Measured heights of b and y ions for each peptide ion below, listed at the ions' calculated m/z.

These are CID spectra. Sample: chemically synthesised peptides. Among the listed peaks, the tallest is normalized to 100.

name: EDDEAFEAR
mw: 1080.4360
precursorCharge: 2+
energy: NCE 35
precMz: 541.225
(175.119; 8) (y1)
(245.077; 14) (b2)
(246.156; 44) (y2)
(297.156; 1) (y5(2+))
(360.104; 2) (b3)
(361.677; 2) (y6(2+))
(375.199; 98) (y3)
(419.190; 4) (y7(2+))
(476.704; 3) (y8(2+))
(489.146; 7) (b4)
(522.267; 100) (y4)
(560.183; 7) (b5)
(593.304; 58) (y5)
(707.252; 6) (b6)
(722.347; 7) (y6)
(836.294; 5) (b7)
(837.374; 12) (y7)
(907.332; 3) (b8)
(952.401; 2) (y8)

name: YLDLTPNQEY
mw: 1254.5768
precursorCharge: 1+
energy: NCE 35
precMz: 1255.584
(392.182; 1) (b3)
(439.182; 2) (y3)
(505.266; 1) (b4)
(553.225; 2) (y4)
(606.313; 2) (b5)
(650.278; 100) (y5)
(703.366; 1) (b6)
(751.326; 22) (y6)
(817.409; 2) (b7)
(864.410; 4) (y7)
(945.468; 7) (b8)
(979.437; 5) (y8)
(1074.510; 31) (b9)
(1092.521; 47) (y9)

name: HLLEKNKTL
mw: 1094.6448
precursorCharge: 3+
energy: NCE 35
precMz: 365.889
(126.079; 1) (b2(2+))
(132.102; 13) (y1)
(181.126; 1) (y3(2+))
(233.150; 12) (y2)
(238.147; 3) (y4(2+))
(247.142; 1) (b4(2+))
(251.150; 40) (b2)
(302.195; 35) (y5(2+))
(311.190; 6) (b5(2+))
(361.245; 2) (y3)
(366.716; 1) (y6(2+))
(423.258; 32) (y7(2+))
(432.259; 100) (b7(2+))
(475.287; 34) (y4)
(479.800; 23) (y8(2+))
(482.782; 47) (b8(2+))
(493.277; 39) (b4)
(603.382; 6) (y5)
(621.372; 7) (b5)
(732.425; 5) (y6)
(735.415; 1) (b6)
(845.509; 1) (y7)

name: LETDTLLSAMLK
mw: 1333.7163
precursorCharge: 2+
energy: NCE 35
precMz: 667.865
(243.134; 25) (b2)
(260.197; 6) (y2)
(344.182; 5) (b3)
(388.241; 1) (y7(2+))
(391.237; 10) (y3)
(438.765; 1) (y8(2+))
(459.209; 7) (b4)
(462.274; 19) (y4)
(496.278; 1) (y9(2+))
(546.802; 4) (y10(2+))
(549.307; 49) (y5)
(560.256; 11) (b5)
(611.323; 4) (y11(2+))
(662.391; 23) (y6)
(673.340; 3) (b6)
(775.475; 20) (y7)
(786.424; 19) (b7)
(873.456; 8) (b8)
(876.522; 18) (y8)
(944.494; 5) (b9)
(991.549; 17) (y9)
(1075.534; 10) (b10)
(1092.597; 100) (y10)
(1188.618; 6) (b11)
(1221.640; 3) (y11)